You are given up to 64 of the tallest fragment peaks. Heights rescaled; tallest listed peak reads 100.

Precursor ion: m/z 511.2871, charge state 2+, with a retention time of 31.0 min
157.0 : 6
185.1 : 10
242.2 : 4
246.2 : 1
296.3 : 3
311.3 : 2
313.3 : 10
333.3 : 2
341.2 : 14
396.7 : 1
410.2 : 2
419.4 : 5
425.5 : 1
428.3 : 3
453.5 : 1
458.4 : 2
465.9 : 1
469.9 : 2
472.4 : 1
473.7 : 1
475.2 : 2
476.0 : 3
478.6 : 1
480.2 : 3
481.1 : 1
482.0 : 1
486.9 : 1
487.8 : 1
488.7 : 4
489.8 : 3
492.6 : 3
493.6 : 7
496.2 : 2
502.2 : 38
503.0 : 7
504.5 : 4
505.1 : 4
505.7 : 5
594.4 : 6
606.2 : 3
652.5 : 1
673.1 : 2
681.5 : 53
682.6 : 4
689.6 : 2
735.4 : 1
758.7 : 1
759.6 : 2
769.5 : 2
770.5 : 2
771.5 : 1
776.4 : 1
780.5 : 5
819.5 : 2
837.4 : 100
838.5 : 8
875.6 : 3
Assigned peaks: y8 at 837.4, y6 at 681.5, precursor-18(2+) at 502.2, b4 at 341.2, b2 at 185.1, a4 at 313.3, y8 M+1 at 838.5, a2 at 157.0, y5 at 594.4, y7 at 780.5, y8(2+) at 419.4, y6 M+1 at 682.6, b3 at 242.2, y9(2+) at 476.0, y4 at 480.2, b5 at 428.3, b9 at 875.6, y8-18 at 819.5, y4 M+1 at 481.1
Match: AIGVSNFSVK (very high, 99%)
Modified residues: none
Formula: C46H76N12O14
Cleavages seen: 7 of 9
Stretches of unproven order: F7-V9

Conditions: Sample conditions: organism: Glycine max. The proteins had been digested by trypsin. The mass spectrometer was LTQ Orbitrap. Expect fragment mass errors of up to 0.5 m/z.